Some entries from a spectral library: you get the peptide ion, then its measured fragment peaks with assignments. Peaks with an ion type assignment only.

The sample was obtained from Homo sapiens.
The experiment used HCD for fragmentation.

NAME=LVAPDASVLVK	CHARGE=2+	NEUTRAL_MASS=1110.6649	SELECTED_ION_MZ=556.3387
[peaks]
129.1021 <4> = y(1)-H2O
130.0862 <3> = y(1)-NH3
141.1019 <7> = AP-CO internal
147.1125 <8> = y(1)
169.0968 <5> = AP internal
185.0912 <1> = PD-CO internal
185.1646 <99> = a(2)
213.0871 <8> = PD internal
213.1594 <100> = b(2)
246.1803 <4> = y(2)
284.1238 <12> = APD internal
284.1961 <17> = b(3)
300.1907 <1> = y(6)-NH3++
355.1586 <3> = APDA internal
359.2645 <9> = y(3)
371.1556 <3> = PDAS internal
371.2294 <2> = ASVL internal
405.7373 <2> = y(8)-H2O++
414.7440 <96> = y(8)++
450.2629 <32> = y(9)++
458.3291 <3> = y(4)
470.2225 <7> = PDASV internal
545.3648 <5> = y(5)
567.3094 <1> = b(6)
583.3085 <15> = PDASVL internal
616.4012 <19> = y(6)
626.3491 <2> = a(7)
636.3367 <3> = b(7)-H2O
654.3450 <7> = b(7)
731.4272 <28> = y(7)
735.4003 <1> = b(8)-H2O
753.4104 <8> = b(8)
810.4664 <1> = y(8)-H2O
828.4805 <95> = y(8)
881.5123 <1> = y(9)-H2O
899.5177 <88> = y(9)
998.5918 <6> = y(10)
Conf.: 0.99

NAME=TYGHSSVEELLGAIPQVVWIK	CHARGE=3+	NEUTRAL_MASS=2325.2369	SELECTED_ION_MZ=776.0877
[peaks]
201.1232 <6> = VE-CO internal
226.1182 <11> = PQ internal
228.1337 <3> = QV internal
229.1178 <3> = VE internal
242.1499 <3> = LGA internal
260.1968 <6> = y(2)
284.1952 <3> = LLG internal
325.1866 <17> = PQV internal
424.2557 <14> = PQVV internal
435.2655 <18> = y(7)++
446.2759 <11> = y(3)
495.7140 <15> = b(9)++
543.2496 <6> = b(10)-H2O++
545.3466 <8> = y(4)
552.2520 <14> = b(10)++
599.7890 <4> = b(11)-H2O++
610.3359 <12> = PQVVW internal
628.2975 <3> = b(12)-H2O++
637.3040 <12> = b(12)++
644.4186 <3> = y(5)
723.4203 <13> = PQVVWI internal
732.3372 <6> = b(7)
772.4687 <3> = y(6)
861.3754 <9> = b(8)
869.5237 <100> = y(7)
982.6111 <10> = y(8)
990.4125 <37> = b(9)
1022.5445 <10> = y(19)-H2O++
1085.4974 <8> = b(10)-H2O
1103.4977 <31> = b(10)
1110.6743 <26> = y(10)
1223.7474 <6> = y(11)
1344.6445 <17> = b(13)
Conf.: 0.99

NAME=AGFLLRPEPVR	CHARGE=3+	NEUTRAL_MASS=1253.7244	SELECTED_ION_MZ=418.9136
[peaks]
112.0871 <2> = imm. R-NH3
120.0807 <71> = imm. F
129.0658 <7> = b(2)
157.1078 <1> = y(1)-H2O
158.0921 <2> = y(1)-NH3
169.1328 <1> = PV-CO internal
175.1186 <21> = y(1)
177.1019 <8> = GF-CO internal
197.1282 <2> = PV internal
199.1799 <4> = LL-CO internal
205.0965 <3> = GF internal
227.1014 <1> = PE internal
227.1748 <1> = LL internal
233.1643 <12> = FL-CO internal
261.1590 <3> = FL internal
270.1916 <3> = LR internal
276.1338 <9> = b(3)
299.1704 <2> = y(5)++
318.1805 <3> = GFL internal
354.2125 <4> = y(3)-NH3
368.7081 <2> = y(6)-NH3++
371.2391 <21> = y(3)
376.2294 <1> = y(9)+++
377.2207 <9> = y(6)++
383.2753 <4> = LLR internal
425.2509 <2> = y(7)-NH3++
433.7629 <82> = y(7)++
481.7946 <2> = y(8)-NH3++
490.3050 <100> = y(8)++
496.2888 <4> = LRPE internal
530.3430 <2> = FLLR internal
555.3242 <1> = y(9)-NH3++
563.8392 <54> = y(9)++
583.3456 <1> = y(10)-H2O++
592.3497 <95> = y(10)++
597.3341 <31> = y(5)
736.4060 <4> = y(6)-NH3
849.4899 <6> = y(7)-NH3
962.5743 <2> = y(8)-NH3
Conf.: 0.99